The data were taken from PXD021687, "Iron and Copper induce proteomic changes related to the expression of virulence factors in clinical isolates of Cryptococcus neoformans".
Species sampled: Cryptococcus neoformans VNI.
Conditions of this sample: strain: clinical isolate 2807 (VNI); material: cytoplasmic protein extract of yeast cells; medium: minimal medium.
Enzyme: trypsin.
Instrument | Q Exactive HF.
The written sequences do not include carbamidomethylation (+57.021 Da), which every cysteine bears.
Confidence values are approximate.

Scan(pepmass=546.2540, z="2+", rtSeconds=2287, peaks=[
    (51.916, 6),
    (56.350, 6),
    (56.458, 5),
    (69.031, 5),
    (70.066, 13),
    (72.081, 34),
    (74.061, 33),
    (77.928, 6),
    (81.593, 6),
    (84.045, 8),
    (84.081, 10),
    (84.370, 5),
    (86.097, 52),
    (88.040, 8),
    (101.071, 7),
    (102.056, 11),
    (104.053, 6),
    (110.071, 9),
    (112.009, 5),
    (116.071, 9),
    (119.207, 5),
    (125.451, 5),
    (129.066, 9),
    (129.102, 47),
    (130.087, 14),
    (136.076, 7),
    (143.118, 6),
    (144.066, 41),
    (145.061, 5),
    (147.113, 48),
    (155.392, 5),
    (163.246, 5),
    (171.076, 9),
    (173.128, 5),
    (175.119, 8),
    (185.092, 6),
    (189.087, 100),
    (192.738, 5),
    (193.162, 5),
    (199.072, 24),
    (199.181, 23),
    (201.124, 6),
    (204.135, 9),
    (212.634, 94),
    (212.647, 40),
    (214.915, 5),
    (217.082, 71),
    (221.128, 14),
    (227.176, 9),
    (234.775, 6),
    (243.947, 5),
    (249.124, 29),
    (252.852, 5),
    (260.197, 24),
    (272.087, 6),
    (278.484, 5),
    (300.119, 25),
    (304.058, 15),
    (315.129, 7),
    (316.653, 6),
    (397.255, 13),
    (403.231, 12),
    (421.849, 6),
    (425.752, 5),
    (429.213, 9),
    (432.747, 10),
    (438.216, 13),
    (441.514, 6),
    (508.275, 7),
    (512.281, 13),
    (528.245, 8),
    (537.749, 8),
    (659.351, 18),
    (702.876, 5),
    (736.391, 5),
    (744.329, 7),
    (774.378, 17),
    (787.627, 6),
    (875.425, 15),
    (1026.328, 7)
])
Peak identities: 147.113 y1 +K, 260.197 y2 +I, 397.255 y3 +H, 512.281 y4 +D, 659.351 y5 +F, 774.378 y6 +D, 875.425 y7 +T, 438.216 y7²⁺, 217.082 b2 +DT, 129.102 y1-H2O, 130.087 y1-NH3, 429.213 y7-H2O²⁺, 199.072 b2-H2O, 300.119 b3-H2O, 88.040 a1, 189.087 a2, 74.061 imm T, 84.081 imm K-NH3, 86.097 imm L/I, 110.071 imm H
Top candidate: DTTDFDHIK 99%
Formula: C47H70N12O18 | Explained intensity: 47% | Source protein: Glutathione S-transferase omega-like 2 (CNAG_01893, J9VZJ8) | Location: 322-330 | Order not fixed by the main ion series: D1-T2